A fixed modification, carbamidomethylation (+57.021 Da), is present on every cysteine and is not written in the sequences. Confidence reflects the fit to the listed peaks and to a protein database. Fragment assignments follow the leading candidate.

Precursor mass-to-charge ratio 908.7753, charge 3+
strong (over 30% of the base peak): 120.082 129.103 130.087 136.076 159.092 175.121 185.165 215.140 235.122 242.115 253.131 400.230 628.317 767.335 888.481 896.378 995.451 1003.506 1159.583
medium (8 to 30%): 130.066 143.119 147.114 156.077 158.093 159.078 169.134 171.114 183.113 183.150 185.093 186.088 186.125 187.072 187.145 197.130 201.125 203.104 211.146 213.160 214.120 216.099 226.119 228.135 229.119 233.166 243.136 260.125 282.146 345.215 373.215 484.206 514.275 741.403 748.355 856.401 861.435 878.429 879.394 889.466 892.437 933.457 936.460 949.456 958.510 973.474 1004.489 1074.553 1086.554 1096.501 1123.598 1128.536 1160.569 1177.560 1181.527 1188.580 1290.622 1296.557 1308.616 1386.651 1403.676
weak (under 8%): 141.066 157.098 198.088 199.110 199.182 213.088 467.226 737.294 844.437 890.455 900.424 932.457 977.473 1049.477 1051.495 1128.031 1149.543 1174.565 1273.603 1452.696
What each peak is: {"175.121": "y1 +R", "400.230": "y3 +PQ", "514.275": "y4 +N", "628.317": "y5 +N", "741.403": "y6 +I", "888.481": "y7 +F", "1003.506": "y8 +D", "1074.553": "y9 +A", "1188.580": "y10 +N", "1403.676": "y12 +NT", "932.457": "y17^2", "243.136": "b2 +EI", "748.355": "b7", "861.435": "b8 +I", "1174.565": "b12", "158.093": "y1-17", "1386.651": "y12-17", "1160.569": "y21-18^2", "282.146": "b3-18", "484.206": "b5-18", "215.140": "a2", "120.082": "immonium F"}
Candidate: EIGSDVFIGANAFNTNADFINNPQR
ID confidence: confident, 99%
PTMs: none; Formula: C119H178N34O40; Error: +3.7 ppm; Bonds covered: 14 of 24; From protein: GDSL esterase/lipase At4g28780 (At4g28780, Q9SVU5); Organism: Arabidopsis thaliana; Neutral mass: 2723.304 Da; Residues whose order the peaks leave open: E1-I2, G3-F7, G9-A12, N14-T15, P23-Q24

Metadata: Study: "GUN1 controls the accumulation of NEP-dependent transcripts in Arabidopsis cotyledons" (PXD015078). Sample organism: Arabidopsis thaliana. Sample details: strain: Col-0; genotype: wild type; material: seedlings (cotyledons); treatment: none (no lincomycin); time: 6 days after sowing; extract: soluble protein fraction. Enzymatic digestion was performed using trypsin. The spectra were recorded on Q Exactive.